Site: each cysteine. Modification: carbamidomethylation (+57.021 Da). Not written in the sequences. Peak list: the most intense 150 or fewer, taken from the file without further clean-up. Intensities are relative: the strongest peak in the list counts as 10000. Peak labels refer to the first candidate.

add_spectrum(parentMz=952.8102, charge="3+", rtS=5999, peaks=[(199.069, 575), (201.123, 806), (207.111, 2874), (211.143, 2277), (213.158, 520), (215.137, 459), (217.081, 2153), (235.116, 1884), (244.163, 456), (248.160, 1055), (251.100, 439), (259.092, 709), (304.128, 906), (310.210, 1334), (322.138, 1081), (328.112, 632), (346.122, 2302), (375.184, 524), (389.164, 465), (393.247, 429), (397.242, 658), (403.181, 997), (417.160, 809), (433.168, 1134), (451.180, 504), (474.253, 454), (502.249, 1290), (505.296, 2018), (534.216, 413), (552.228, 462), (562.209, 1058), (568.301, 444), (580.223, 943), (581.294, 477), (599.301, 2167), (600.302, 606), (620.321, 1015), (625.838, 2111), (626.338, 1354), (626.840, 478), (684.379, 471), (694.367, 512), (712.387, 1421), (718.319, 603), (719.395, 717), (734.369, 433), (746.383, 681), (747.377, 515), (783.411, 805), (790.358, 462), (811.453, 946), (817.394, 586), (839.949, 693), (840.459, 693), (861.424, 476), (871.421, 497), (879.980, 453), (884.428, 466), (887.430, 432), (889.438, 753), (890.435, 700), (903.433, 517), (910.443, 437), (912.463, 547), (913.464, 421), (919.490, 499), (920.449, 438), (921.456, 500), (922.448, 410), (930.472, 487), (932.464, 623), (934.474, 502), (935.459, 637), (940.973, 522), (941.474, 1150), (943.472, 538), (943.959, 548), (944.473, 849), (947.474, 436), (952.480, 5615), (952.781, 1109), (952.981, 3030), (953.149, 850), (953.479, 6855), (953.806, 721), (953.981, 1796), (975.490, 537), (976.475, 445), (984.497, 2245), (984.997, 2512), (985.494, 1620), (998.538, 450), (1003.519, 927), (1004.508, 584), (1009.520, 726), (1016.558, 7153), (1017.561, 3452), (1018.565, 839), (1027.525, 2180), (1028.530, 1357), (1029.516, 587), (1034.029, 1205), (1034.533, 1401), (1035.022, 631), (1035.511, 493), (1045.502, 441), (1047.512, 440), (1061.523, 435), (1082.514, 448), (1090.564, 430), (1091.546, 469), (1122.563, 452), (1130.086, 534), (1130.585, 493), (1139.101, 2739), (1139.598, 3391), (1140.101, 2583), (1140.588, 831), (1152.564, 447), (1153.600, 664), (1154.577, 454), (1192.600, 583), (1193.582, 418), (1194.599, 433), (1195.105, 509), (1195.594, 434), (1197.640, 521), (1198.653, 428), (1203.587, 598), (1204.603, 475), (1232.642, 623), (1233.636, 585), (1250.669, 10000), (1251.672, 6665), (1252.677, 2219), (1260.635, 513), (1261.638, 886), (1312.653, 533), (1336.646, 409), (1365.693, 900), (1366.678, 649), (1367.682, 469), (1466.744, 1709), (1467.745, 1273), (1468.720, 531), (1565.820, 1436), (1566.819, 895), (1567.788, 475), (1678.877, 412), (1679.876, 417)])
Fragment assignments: 199.07 is int(SE-H2O), 201.12 is y4-NH3 2+, 207.11 is a2, 211.14 is int(PL), 213.16 is int(LV), 215.14 is int(LT), 217.08 is int(SE), 235.12 is int(PH), 248.16 is y2, 251.10 is int(YS), 259.09 is int(EE), 304.13 is b3-H2O, 310.21 is int(PLV), 322.14 is b3, 328.11 is int(SEE-H2O), 346.12 is int(SEE), 389.16 is int(VSSD), 397.24 is int(PLVS), 403.18 is int(SSDI), 433.17 is b4-H2O, 451.18 is b4, 505.30 is y5, 552.23 is a5, 562.21 is b5-H2O, 568.30 is y11-H2O 2+, 580.22 is b5, 599.30 is int(PLVSSD), 600.30 is int(PLVSSD) 13C, 620.32 is y6, 625.84 is y12 2+, 626.34 is y12 2+ 13C, 626.84 is y12 2+ 13C2, 719.40 is y7, 783.41 is y15 2+, 790.36 is b7, 839.95 is y16 2+, 871.42 is b8-H2O, 932.46 is y18-NH3 2+, 940.97 is y18 2+, 941.47 is y18 2+ 13C, 975.49 is y19-H2O 2+, 984.50 is y19 2+, 985.00 is y19 2+ 13C, 985.49 is y19 2+ 13C2, 1016.56 is y10, 1017.56 is y10 13C, 1018.57 is y10 13C2, 1034.03 is y20 2+, 1034.53 is y20 2+ 13C, 1090.56 is y21 2+, 1130.09 is y22-H2O 2+, 1130.59 is y22-H2O 2+ 13C, 1139.10 is y22 2+, 1139.60 is y22 2+ 13C, 1140.10 is y22 2+ 13C2, 1250.67 is y12, 1251.67 is y12 13C, 1252.68 is y12 13C2, 1365.69 is y13, 1466.74 is y14, 1467.75 is y14 13C, 1565.82 is y15, 1566.82 is y15 13C
Suggested sequence: AYSEEPLVSSDIVTDPHPSIVDSGLTK
Reliability: very strong
PTMs: none | Error: +0.4 ppm | Intensity explained: 59% | Measured neutral mass: 2855.409 Da | Specificity: one end was not made by the enzyme | Residues the ladder does not order: A1-S3, S10-D11, P16-H17, P18-I20, S23-L25, T26-K27

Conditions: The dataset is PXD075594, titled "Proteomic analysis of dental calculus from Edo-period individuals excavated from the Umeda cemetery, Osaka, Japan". Recorded for this sample: organism: Homo sapiens; material: dental calculus (archaeological). Enzyme used for proteolysis: trypsin. Fragment spectra were generated by HCD and measured on Q Exactive Plus.